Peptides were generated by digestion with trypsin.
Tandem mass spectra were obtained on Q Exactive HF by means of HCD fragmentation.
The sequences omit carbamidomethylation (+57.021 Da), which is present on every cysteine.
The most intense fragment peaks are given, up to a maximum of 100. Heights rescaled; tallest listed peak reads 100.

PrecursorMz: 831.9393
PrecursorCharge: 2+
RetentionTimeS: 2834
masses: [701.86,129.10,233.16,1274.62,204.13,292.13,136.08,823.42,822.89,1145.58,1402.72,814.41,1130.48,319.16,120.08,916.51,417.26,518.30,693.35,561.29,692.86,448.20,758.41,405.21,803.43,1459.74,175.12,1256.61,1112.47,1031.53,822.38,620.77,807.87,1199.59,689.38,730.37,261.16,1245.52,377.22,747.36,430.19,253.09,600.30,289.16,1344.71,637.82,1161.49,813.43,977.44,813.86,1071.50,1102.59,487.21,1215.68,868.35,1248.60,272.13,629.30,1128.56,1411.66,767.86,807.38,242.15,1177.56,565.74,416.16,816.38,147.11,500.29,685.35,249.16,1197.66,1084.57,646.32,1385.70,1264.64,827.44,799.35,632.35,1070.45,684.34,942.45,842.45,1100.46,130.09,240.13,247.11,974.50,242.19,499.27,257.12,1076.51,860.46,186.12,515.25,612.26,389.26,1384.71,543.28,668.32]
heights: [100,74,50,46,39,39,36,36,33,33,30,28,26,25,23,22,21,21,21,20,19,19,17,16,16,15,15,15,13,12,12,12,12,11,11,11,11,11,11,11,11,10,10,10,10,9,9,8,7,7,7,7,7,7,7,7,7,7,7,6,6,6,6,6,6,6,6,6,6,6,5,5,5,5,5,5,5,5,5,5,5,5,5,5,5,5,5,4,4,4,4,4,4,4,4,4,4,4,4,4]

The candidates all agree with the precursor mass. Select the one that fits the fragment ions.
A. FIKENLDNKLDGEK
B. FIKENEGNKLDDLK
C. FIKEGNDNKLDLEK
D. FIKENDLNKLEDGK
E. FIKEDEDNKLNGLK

FIKENDLNKLEDGK, option D. b and y ions matched: 20 for A, 12 for B, 11 for C, 27 for D and 10 for E.

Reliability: 0.99
Peak assignments: 120.08 is immonium F | 129.10 is y(1)-18 | 130.09 is y(1)-17 | 147.11 is y(1) | 186.12 is y(2)-18 | 204.13 is y(2) | 233.16 is a(2) | 242.19 is int(IK) | 261.16 is b(2) | 319.16 is y(3) | 389.26 is b(3) | 430.19 is y(4)-18 | 448.20 is y(4) | 500.29 is b(4)-18 | 518.30 is b(4) | 543.28 is y(5)-18 | 561.29 is y(5) | 629.30 is y(11)-17^2 | 632.35 is b(5) | 637.82 is y(11)^2 | 689.38 is y(6) | 692.86 is y(12)-18^2 | 693.35 is y(12)-17^2 | 701.86 is y(12)^2 | 730.37 is b(12)^2 | 747.36 is b(6) | 758.41 is y(13)^2 | 803.43 is y(7) | 823.42 is prec-17^2 | 842.45 is b(7)-18 | 860.46 is b(7) | 916.51 is y(8) | 974.50 is b(8) | 1031.53 is y(9) | 1084.57 is b(9)-18 | 1102.59 is b(9) | 1128.56 is y(10)-17 | 1145.58 is y(10) | 1197.66 is b(10)-18 | 1215.68 is b(10) | 1256.61 is y(11)-18 | 1274.62 is y(11) | 1344.71 is b(11) | 1384.71 is y(12)-18 | 1385.70 is y(12)-17 | 1402.72 is y(12) | 1459.74 is b(12)
Probably mixed in: DHYATVSFNNAPDGR/2 at m/z 832.38, with 175.12 is y(1) | 253.09 is b(2) | 416.16 is b(3) | 515.25 is y(5) | 977.44 is y(9) | 1076.51 is y(10) | 1177.56 is y(11) | 1248.60 is y(12) | 1411.66 is y(13)